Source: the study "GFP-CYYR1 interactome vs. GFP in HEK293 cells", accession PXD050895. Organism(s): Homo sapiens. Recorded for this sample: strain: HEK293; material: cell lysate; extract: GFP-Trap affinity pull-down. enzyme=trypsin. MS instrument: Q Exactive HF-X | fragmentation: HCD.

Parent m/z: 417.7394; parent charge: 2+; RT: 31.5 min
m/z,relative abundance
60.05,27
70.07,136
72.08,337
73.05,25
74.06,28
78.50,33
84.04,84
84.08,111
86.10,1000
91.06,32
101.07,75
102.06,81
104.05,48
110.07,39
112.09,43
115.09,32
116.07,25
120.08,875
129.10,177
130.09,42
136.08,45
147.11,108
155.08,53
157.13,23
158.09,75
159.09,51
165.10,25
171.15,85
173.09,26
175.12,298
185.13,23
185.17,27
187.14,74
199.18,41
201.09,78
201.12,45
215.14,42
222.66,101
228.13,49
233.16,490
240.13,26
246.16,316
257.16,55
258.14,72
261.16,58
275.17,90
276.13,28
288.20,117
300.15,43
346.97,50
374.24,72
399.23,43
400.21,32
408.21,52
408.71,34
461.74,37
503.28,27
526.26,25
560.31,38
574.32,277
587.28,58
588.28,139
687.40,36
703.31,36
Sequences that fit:
1) FIAEVQK (secure)
Mods: none
Calculated mass: 833.4647 Da
Mass error: -0.5 ppm
Cleavages seen: 6 of 6
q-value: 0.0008
Protein: Melanoma-associated antigen D1 (MAGED1, Q9Y5V3)
Position in protein: 650-656
Residues whose order the peaks leave open: none
Annotated peaks: immonium V = 72.08; immonium E-H2O = 84.04; immonium K-NH3 = 84.08; immonium L/I = 86.10; immonium Q = 101.07; immonium E = 102.06; immonium F = 120.08; y1-H2O = 129.10; y1-NH3 = 130.09; y1 = 147.11; int. IA-CO = 157.13; int. AE-CO = 173.09; int. IA = 185.13; int. AE = 201.09; int. VQ = 228.13; a2 = 233.16; y2-H2O = 257.16; y2-NH3 = 258.14; b2 = 261.16; y2 = 275.17; int. AEV = 300.15; y3 = 374.24; y4 = 503.28; b5 = 560.31; y5 = 574.32; y6 = 687.40